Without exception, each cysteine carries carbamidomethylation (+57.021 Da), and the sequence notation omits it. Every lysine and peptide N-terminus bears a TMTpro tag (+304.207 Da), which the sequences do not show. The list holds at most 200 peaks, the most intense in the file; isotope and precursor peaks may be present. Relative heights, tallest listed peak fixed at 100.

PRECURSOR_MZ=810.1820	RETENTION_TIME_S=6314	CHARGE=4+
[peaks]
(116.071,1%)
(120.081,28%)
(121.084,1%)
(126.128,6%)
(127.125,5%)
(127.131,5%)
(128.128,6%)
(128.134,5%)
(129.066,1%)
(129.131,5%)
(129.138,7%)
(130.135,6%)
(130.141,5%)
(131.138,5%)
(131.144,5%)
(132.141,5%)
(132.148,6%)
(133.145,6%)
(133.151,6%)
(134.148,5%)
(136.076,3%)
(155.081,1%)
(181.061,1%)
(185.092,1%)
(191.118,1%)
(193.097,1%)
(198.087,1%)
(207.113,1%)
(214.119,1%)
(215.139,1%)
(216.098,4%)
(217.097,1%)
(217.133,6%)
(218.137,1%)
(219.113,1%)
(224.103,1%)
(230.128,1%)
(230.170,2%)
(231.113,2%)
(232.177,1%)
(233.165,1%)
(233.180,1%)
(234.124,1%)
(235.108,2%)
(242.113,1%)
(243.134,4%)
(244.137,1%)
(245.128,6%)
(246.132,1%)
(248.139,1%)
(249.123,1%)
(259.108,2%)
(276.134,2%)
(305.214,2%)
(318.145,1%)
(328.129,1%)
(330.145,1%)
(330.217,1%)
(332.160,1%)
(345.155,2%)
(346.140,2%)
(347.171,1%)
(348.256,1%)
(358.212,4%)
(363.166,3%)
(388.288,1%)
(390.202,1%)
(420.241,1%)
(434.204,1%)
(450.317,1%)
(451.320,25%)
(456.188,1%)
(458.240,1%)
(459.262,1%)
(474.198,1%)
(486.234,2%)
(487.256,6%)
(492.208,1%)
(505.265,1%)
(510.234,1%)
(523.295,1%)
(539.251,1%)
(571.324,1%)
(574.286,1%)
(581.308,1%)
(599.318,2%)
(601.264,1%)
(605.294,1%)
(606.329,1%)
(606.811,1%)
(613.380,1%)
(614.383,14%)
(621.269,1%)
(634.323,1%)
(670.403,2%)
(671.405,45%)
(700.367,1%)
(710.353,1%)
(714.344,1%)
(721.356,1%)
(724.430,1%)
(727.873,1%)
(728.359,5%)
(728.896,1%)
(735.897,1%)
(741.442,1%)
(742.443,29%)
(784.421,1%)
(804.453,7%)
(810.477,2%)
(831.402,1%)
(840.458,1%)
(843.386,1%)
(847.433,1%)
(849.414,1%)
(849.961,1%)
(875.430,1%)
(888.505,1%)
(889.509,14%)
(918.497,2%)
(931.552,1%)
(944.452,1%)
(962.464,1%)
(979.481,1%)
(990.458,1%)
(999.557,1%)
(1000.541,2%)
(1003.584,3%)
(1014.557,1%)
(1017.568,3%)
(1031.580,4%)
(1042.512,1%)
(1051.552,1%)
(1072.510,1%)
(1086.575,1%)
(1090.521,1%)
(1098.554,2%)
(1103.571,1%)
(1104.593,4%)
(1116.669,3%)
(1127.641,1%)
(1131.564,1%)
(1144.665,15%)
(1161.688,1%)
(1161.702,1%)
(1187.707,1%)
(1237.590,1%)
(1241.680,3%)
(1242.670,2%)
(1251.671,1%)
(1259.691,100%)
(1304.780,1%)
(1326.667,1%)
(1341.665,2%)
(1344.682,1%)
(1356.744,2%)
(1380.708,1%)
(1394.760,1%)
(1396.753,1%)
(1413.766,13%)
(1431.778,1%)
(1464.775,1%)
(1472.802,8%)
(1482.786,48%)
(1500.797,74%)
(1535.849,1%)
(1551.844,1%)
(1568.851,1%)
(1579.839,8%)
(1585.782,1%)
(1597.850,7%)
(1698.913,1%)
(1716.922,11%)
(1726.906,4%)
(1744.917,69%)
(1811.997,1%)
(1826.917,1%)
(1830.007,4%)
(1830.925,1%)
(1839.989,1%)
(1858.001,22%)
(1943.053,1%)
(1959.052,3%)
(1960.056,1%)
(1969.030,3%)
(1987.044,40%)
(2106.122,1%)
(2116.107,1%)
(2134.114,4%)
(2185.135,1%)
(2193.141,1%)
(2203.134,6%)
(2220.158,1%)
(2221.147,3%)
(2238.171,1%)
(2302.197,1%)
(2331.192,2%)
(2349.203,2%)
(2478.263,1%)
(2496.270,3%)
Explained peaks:
imm. F: 120.08
imm. F isotope: 121.08
reporter ion: 126.13
reporter ion: 127.13
reporter ion: 127.13
reporter ion: 128.13
reporter ion: 128.13
internal AG: 129.07
reporter ion: 129.13
reporter ion: 129.14
reporter ion: 130.14
reporter ion: 130.14
reporter ion: 131.14
reporter ion: 131.14
reporter ion: 132.14
reporter ion: 132.15
reporter ion: 133.15
reporter ion: 133.15
reporter ion: 134.15
imm. Y: 136.08
internal PG: 155.08
internal SP: 185.09
internal FA-CO: 191.12
internal SQ-H2O: 198.09
internal FS-CO: 207.11
internal LE-CO: 215.14
internal SQ: 216.10
internal FS-H2O: 217.10
internal PF-CO: 217.13
internal PF-CO isotope: 218.14
internal FA: 219.11
internal PGS-H2O: 224.10
internal FS: 235.11
internal PGS: 242.11
internal LE: 243.13
internal LE isotope: 244.14
internal PF: 245.13
internal PF isotope: 246.13
internal QF-CO: 248.14
internal QF: 276.13
intact tag: 305.21
internal SPF: 332.16
internal FSQ-H2O: 345.16
internal QFA: 347.17
internal PFL: 358.21
internal FSQ: 363.17
internal FLE: 390.20
b1: 420.24
internal SQFA: 434.20
y1: 451.32
internal PGSPF: 486.23
internal PFLE: 487.26
internal EFSQ: 492.21
internal FSQF: 510.23
internal PGSPFL: 599.32
y2: 614.38
internal PFLEF: 634.32
y3: 671.41
internal PFLEFS: 721.36
y4-H2O: 724.43
y4: 742.44
b4: 804.45
y5: 889.51
b5: 918.50
y6-NH3: 1000.54
a6: 1003.58
b6-NH3: 1014.56
y6: 1017.57
b6: 1031.58
y7: 1104.59
a7: 1116.67
b7-NH3: 1127.64
b7: 1144.67
b8-H2O: 1241.68
y8: 1251.67
b8: 1259.69
b9: 1356.74
y9: 1380.71
b10: 1413.77
a11: 1472.80
b11-H2O: 1482.79
b11: 1500.80
b12-H2O: 1579.84
b12: 1597.85
a13: 1716.92
b13-H2O: 1726.91
b13: 1744.92
a14: 1830.01
b14-H2O: 1839.99
b14: 1858.00
a15: 1959.05
a15 isotope: 1960.06
b15-H2O: 1969.03
b15: 1987.04
a16: 2106.12
b16-H2O: 2116.11
b16: 2134.11
a17: 2193.14
b17-H2O: 2203.13
b17: 2221.15
y18-H2O: 2302.20
b18-H2O: 2331.19
b18: 2349.20
b19-H2O: 2478.26
b19: 2496.27
Hits:
1) DRIDNLIDPGSPFLEFSQFAGYK (prob. 99%)
Chemical formula: C137[13C]14H227N31[15N]4O43
Calculated monoisotopic mass: 3236.7003 Da
Matched intensity: 91%
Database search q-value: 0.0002
Organism: Rattus norvegicus
Precursor neutral mass: 3236.699 Da
Order not shown by the fragments: R2-D4

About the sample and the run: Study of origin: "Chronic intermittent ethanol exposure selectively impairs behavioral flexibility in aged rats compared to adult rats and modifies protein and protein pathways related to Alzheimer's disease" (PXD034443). The sample originates from Rattus norvegicus. Conditions of this sample: material: hippocampus; time: young adult (8 weeks old at start); tmt mix: ethanol gavage and water gavage rats; fraction: 7. Proteins were cut into peptides with trypsin. Note that the instrument was Q Exactive HF.